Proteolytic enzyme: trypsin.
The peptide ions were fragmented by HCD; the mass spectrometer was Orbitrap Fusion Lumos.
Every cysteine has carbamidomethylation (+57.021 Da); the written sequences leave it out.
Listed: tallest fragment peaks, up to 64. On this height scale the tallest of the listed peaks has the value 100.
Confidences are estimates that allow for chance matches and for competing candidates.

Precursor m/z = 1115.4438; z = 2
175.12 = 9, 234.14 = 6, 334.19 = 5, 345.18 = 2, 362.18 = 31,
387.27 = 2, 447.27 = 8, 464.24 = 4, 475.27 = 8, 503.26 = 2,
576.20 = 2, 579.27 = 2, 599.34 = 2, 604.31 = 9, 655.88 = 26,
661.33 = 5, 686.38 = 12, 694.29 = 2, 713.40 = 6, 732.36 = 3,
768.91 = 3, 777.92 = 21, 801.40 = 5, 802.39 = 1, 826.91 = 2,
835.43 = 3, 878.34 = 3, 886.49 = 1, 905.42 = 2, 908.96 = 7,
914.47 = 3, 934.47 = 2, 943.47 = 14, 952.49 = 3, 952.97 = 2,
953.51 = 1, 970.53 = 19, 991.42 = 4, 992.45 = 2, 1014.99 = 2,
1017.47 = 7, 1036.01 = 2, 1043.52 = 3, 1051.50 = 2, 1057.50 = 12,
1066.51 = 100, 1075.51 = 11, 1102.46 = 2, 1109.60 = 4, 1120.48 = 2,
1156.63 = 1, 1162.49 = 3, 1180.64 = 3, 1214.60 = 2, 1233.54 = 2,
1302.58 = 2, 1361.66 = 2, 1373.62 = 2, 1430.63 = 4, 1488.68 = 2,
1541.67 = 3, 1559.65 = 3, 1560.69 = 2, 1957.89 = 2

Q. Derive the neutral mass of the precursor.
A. 2228.873 Da, which is the difference m/z − 1.00728 multiplied by 2.

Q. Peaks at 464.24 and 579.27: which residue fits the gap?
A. The separation is 115.03, consistent with aspartate (D) at residue mass 115.03.

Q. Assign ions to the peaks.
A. 234.14: y2 +SK, 464.24: y4 +TE, 579.27: y5 +D, 694.29: y6 +D, 362.18: b3 +[Gln->pyro-Glu]-QLH, 475.27: b4 +I, 604.31: b5 +E, 661.33: b6 +G, 732.36: b7 +A, 345.18: y3-H2O, 878.34: y8-H3PO4, 991.42: y9-H3PO4, 1233.54: y11-H3PO4, 801.40: b8-H3PO4, 914.47: b9-H3PO4, 1043.52: b10-H3PO4, 334.19: a3, 447.27: a4

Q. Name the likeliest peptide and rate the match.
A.
#1 [Gln->pyro-Glu]-QLHIEGAS[Phospho]LELS[Phospho]DDDTESK	secure